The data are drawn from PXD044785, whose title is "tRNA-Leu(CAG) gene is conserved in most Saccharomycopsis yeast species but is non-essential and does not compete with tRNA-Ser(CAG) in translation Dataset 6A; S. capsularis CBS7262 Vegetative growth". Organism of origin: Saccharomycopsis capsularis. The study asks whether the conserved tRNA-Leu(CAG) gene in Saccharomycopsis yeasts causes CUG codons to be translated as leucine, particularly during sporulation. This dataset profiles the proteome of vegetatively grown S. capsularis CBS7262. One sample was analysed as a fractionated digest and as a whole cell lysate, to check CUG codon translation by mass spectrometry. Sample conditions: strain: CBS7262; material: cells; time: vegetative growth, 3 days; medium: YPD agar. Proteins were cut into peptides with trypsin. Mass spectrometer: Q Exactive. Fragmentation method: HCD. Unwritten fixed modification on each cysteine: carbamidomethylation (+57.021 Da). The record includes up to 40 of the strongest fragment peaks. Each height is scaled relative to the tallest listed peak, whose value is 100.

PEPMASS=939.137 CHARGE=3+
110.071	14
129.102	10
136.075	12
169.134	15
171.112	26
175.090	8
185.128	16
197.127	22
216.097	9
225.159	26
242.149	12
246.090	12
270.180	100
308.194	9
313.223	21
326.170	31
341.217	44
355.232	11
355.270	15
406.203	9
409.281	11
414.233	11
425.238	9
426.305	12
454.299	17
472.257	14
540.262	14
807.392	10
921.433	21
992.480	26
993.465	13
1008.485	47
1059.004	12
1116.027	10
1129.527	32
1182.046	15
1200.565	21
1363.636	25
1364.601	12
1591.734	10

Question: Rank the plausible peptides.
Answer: LGVIAMNTPVEVDIYAHANSTNVSGSR, 0.99

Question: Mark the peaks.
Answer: 110.071 is imm. H, 136.075 is imm. Y, 169.134 is internal PV-CO, 171.112 is b2, 185.128 is internal IA, 197.127 is internal PV, 216.097 is internal NT, 246.090 is internal MN, 270.180 is b3, 326.170 is internal PVE, 341.217 is internal GVIA, 406.203 is y4, 425.238 is internal PVEV, 426.305 is a5, 454.299 is b5, 540.262 is internal PVEVD, 807.392 is y8, 921.433 is y9, 992.480 is y10, 1008.485 is y19(2+), 1059.004 is y20(2+), 1116.027 is y21(2+), 1129.527 is y11, 1200.565 is y12, 1363.636 is y13, 1591.734 is y15

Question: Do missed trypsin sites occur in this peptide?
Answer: Count: 0.